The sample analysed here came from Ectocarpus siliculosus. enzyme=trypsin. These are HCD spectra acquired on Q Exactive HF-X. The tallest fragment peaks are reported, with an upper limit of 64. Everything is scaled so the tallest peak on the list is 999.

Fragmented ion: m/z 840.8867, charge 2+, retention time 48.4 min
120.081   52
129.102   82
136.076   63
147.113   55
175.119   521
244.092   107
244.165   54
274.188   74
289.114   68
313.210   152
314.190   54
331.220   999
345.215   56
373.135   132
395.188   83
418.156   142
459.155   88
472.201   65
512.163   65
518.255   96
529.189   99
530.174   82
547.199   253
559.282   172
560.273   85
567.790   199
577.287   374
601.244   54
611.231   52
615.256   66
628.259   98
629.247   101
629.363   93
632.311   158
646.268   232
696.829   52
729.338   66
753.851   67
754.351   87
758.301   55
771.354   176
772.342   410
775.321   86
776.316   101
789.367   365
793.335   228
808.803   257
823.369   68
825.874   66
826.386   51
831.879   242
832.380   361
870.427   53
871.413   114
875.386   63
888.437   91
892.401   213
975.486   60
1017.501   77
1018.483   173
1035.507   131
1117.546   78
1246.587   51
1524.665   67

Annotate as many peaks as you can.
F immonium at 120.081; y1 at 175.119; int NE at 244.092; b3 at 289.114; y2-18 at 313.210; y2-17 at 314.190; y2 at 331.220; int NEE at 373.135; b4 at 418.156; int PDMD at 459.155; int NEEV at 472.201; y8^2+ at 518.255; b5-18 at 529.189; b5-17 at 530.174; b5 at 547.199; y4-18 at 559.282; y9^2+ at 567.790; y4 at 577.287; int PDMDR at 615.256; b6-18 at 628.259; b6-17 at 629.247; y10^2+ at 632.311; b6 at 646.268; y11^2+ at 696.829; y12^2+ at 753.851; y12^2+ 13C at 754.351; y6-18 at 771.354; y6-17 at 772.342; b7-18 at 775.321; b7-17 at 776.316; y6 at 789.367; b7 at 793.335; precursor-18^2+ at 831.879; precursor-18^2+ 13C at 832.380; y7-18 at 870.427; y7-17 at 871.413; y7 at 888.437; b8 at 892.401; y8-18 at 1017.501; y8-17 at 1018.483; y8 at 1035.507; y9-17 at 1117.546; y10-17 at 1246.587

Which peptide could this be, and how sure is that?
SSNEEVFVPDMDRR
Assignment confidence: 99%